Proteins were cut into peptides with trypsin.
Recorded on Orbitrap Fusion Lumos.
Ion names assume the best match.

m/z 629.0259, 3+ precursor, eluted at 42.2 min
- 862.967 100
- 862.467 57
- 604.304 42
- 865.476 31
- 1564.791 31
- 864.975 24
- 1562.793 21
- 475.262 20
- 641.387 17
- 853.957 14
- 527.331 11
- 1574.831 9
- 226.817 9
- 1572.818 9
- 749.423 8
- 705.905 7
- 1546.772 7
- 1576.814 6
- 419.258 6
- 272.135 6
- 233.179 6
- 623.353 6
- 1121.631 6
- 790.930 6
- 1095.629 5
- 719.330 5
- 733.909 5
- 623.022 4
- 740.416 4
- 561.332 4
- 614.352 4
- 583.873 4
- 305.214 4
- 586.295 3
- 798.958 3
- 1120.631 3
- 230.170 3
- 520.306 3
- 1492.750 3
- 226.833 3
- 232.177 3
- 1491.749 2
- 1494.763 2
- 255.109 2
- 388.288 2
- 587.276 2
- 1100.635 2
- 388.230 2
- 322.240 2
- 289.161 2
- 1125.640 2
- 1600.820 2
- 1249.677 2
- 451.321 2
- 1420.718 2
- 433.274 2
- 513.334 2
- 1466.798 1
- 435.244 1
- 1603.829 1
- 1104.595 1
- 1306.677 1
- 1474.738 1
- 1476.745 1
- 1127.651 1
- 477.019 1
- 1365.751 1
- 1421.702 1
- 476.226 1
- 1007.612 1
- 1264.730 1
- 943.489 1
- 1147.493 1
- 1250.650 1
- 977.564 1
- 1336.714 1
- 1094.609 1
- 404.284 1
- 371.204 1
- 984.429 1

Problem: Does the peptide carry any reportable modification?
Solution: Yes, specifically a TMTpro tag on the N-terminus and a TMTpro tag on K4.

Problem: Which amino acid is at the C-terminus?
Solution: Arginine (R).

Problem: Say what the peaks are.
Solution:
y2	289.161
y3	388.230
y4	475.262
y5	604.304
y6	719.330
y10++	733.909
b1	419.258
b2	520.306
b4++	527.331
b5++	583.873
b6++	641.387
b7++	705.905
b8++	749.423
b9++	798.958
y2-NH3	272.135
y3-NH3	371.204
y5-H2O	586.295
y5-NH3	587.276
b8-H2O++	740.416
prec-H2O+++	623.022
prec-NH3+++	623.353
intact tag	305.214

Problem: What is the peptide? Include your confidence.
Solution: (+304.21)-NTTK(+304.21)LDESVNR
How sure: very strong
Close rivals: n/a

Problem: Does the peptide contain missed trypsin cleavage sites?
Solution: 1 altogether: after K4.